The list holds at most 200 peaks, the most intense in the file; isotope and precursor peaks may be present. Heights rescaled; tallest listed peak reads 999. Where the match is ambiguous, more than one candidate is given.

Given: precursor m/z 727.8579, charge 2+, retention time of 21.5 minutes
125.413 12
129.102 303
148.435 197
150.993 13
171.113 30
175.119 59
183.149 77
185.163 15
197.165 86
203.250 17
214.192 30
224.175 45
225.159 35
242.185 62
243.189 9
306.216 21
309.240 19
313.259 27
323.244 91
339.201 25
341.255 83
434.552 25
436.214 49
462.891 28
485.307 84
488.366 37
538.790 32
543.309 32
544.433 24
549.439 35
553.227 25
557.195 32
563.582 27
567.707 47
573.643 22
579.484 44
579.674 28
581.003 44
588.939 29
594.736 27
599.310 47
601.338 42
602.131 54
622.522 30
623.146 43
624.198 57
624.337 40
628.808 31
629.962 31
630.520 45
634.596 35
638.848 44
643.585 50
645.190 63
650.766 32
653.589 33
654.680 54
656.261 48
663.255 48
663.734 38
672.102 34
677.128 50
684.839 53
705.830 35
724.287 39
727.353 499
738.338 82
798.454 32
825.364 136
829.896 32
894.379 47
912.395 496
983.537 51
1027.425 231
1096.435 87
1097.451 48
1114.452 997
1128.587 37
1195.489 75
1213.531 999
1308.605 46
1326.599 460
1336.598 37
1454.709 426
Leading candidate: KLVSDSSSSQSSSR - high, 99%
Mods: none; Elemental formula: C56H99N19O26; Theoretical neutral mass: 1453.7009 Da; Matched intensity: 58%; Precursor neutral mass: 1453.701 Da; Stretches of unproven order: S8-Q10
What each peak is: 175.119: y1, 214.192: a2, 224.175: b2-H2O, 225.159: b2-NH3, 242.185: b2, 243.189: b2 13C, 313.259: a3, 323.244: b3-H2O, 341.255: b3, 436.214: y4, 543.309: b5, 738.338: y7, 825.364: y8, 894.379: y9-H2O, 912.395: y9, 1027.425: y10, 1096.435: y11-H2O, 1114.452: y11, 1213.531: y12, 1308.605: y13-H2O, 1326.599: y13, 1454.709: precursor

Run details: Sample conditions: organism: Cuerna striata; material: spermatostyles (pooled from several males); extract: SDS-PAGE gel slice, in-gel tryptic digest; fraction: gel slice 3. Proteins were subjected to digestion with trypsin. Recorded on Orbitrap Fusion Lumos.